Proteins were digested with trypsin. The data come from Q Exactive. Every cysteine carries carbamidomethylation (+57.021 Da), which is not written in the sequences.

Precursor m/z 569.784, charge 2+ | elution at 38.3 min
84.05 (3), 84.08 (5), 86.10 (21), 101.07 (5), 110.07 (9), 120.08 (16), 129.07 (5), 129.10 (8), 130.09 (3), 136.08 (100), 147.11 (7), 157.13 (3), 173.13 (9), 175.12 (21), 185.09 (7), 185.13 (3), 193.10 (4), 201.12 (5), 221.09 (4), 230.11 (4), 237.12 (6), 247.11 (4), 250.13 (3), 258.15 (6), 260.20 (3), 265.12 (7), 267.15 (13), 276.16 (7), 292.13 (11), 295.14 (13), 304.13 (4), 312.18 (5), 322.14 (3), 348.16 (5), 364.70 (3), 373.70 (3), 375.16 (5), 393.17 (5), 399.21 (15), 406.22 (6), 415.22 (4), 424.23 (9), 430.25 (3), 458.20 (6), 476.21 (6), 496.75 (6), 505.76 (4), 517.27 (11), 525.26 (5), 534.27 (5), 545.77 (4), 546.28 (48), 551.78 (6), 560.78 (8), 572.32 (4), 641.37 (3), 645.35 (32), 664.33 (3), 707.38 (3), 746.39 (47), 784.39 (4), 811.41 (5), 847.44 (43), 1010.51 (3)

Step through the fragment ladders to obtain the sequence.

Converting the precursor at m/z 569.784 (2+) to neutral mass gives 1137.553 Da.

y ladder (C-terminus first), start = water + proton (19.018):
y1 175.12: +156.10 = R
y2 312.18: +137.06 = H
y3 399.21: +87.03 = S
y4 546.28: +147.07 = F
y5 645.35: +99.07 = V
y6 746.39: +101.04 = T
y7 847.44: +101.05 = T
y8 1010.51: +163.07 = Y
How far from the last y ion to MH+? 128.05 = a gap that may be Q, or A + G (this step gives no order)

b series, reading in from the N-terminus, initial value a proton (1.007):
b? 129.07: +128.06 = a gap that may be Q, or A + G (this step gives no order)
b? 292.13: +163.06 = Y

So far the sequence reads {128.06}YTTVFSHR, with masses in place of the unread parts.

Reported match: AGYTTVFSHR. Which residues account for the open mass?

128.06 = AG (calculated 128.059)
Whole peptide: calculated 1137.557 Da, measured 1137.553.

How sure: 99%
Annotation: immonium Y at 136.08; y4 at 546.28; y6 at 746.39; y7 at 847.44; y5 at 645.35; y1 at 175.12; immonium F at 120.08; y3 at 399.21; b3 at 292.13; internal TV-28 at 173.13; immonium H at 110.07; y7^2 at 424.23; precursor-18^2 at 560.78; internal YT at 265.12; b5-18 at 476.21; internal YT-28 at 237.12; y8-18^2 at 496.75; y9^2 at 534.27; y2 at 312.18; b4-18 at 375.16; a2 at 101.07; b2 at 129.07; y9-18^2 at 525.26; internal TV at 201.12; y8^2 at 505.76; internal GYT-18 at 304.13; internal GY-28 at 193.10; internal YT-18 at 247.11; y7-18^2 at 415.22; internal GY at 221.09; y8 at 1010.51; internal GYT at 322.14; y6-18^2 at 364.70; y6^2 at 373.70